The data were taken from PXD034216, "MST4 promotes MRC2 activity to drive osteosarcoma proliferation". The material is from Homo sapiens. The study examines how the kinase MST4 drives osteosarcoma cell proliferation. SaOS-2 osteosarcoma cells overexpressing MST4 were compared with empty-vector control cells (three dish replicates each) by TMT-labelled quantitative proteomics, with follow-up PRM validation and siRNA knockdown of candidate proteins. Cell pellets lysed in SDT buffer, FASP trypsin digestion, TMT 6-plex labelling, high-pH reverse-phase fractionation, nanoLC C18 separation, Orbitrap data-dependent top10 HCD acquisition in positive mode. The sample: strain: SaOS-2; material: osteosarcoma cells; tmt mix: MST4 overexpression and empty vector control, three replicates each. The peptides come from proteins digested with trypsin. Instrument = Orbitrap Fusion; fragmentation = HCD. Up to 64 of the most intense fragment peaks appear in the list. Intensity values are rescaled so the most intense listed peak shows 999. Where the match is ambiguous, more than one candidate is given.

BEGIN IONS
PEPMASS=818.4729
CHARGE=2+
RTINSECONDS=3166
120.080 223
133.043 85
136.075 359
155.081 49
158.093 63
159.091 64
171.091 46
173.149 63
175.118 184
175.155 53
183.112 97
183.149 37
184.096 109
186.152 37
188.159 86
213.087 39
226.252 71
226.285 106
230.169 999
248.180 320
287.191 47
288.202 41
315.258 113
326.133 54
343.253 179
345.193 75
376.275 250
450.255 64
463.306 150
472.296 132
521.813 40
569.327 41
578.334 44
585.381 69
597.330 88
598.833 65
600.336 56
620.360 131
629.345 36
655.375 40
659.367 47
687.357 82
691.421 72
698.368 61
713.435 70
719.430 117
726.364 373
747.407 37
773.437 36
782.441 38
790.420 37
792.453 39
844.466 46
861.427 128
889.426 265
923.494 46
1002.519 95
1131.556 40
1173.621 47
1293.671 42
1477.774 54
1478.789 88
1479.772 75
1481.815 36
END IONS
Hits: {"(+229.16)-IELQMTLDSK(+229.16)": "almost certain, 99%"}
Calculated monoisotopic mass: 1634.9319 Da
Precursor error: -0.4 ppm
Explained intensity: 34%
Backbone bonds with an ion: 9 of 9
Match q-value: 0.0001
Protein match: Rho-associated protein kinase 2 (ROCK2, O75116)
Position in protein: 1103-1112
Protein's organism: Homo sapiens
Assigned peaks:
230.169  tag ion
315.258  a1
343.253  b1
376.275  y1
463.306  y2
472.296  b2
578.334  y3
585.381  b3
691.421  y4
713.435  b4
792.453  y5
844.466  b5
923.494  y6
1173.621  b8
1293.671  y9